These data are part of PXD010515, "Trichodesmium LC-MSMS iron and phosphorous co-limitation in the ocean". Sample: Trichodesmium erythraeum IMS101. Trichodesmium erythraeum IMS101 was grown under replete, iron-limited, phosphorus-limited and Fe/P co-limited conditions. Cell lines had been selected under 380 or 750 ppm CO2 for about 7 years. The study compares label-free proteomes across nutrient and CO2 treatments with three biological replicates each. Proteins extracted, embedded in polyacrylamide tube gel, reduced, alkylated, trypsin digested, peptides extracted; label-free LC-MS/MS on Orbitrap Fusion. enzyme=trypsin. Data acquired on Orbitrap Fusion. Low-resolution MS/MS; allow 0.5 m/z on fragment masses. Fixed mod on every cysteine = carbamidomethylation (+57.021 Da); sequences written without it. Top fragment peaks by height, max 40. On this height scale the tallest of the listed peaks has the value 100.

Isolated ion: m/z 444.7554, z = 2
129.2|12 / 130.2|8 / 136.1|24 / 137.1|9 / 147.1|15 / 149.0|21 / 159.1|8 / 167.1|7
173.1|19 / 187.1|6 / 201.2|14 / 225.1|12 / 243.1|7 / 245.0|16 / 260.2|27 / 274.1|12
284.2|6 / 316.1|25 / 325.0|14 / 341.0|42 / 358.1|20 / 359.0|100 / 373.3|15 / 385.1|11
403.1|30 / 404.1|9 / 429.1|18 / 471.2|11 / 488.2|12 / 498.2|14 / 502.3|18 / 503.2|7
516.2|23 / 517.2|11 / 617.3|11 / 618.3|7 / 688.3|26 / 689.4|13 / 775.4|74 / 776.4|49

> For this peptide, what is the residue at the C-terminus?
It is lysine (K).

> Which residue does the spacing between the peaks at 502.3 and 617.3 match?
The residue matching the gap of 115.0 is aspartate (D), residue mass 115.0.

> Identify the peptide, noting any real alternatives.
ISADELLK
Reliability: very high
Could also be: nothing close

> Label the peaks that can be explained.
147.1 (y_1), 260.2 (y_2), 373.3 (y_3), 502.3 (y_4), 617.3 (y_5), 688.3 (y_6), 775.4 (y_7), 201.2 (b_2), 516.2 (b_5), 243.1 (y_2-NH3), 498.2 (b_5-H2O), 173.1 (a_2), 488.2 (a_5), 503.2 (y_4 isotope), 689.4 (y_6 isotope)

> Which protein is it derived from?
5-methyltetrahydropteroyltriglutamate--homocysteine methyltransferase (metE, Q117R7), residues 31 to 38.